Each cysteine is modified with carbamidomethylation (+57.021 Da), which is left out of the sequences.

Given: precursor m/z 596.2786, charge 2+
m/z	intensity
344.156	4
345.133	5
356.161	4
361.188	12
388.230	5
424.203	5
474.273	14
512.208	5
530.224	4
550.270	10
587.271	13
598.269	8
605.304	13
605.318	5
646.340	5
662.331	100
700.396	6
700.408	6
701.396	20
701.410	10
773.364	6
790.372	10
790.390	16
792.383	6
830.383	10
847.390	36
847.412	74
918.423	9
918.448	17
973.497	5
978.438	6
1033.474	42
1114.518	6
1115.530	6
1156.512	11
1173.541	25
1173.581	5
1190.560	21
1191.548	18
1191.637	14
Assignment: GTN[Deamidated]AGQGMLEGR, 99%
Monoisotopic mass: 1190.5350 Da
Mass error: +6.4 ppm
Intensity explained: 59%
Bonds covered: 8 of 11
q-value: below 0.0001
Protein match: Fibrobacter succinogenes major paralogous domain-containing protein (D1632_03365, A0A3M7LE72)
Position in protein: 396-407
Measured neutral mass: 1190.543 Da
Fragment matches:
ion	m/z
y6	662.331
y8	847.412
y10	1033.474
precursor	1191.548
y9	918.448
y7	790.390
y4	474.273
y5	605.304
precursor-H2O++	587.271
y3	361.188
y8-NH3	830.383
y7-NH3	773.364
b6-H2O	512.208
y8++	424.203
b6	530.224
y3-NH3	344.156

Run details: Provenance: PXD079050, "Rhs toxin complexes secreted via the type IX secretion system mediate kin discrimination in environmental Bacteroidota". The sample is from Chryseobacterium nematophagum. Conditions of this sample: material: culture supernatant (secreted proteins); genotype: wild type; time: overnight culture; extract: TCA precipitation. The digestion used trypsin. Source instrument: timsTOF HT.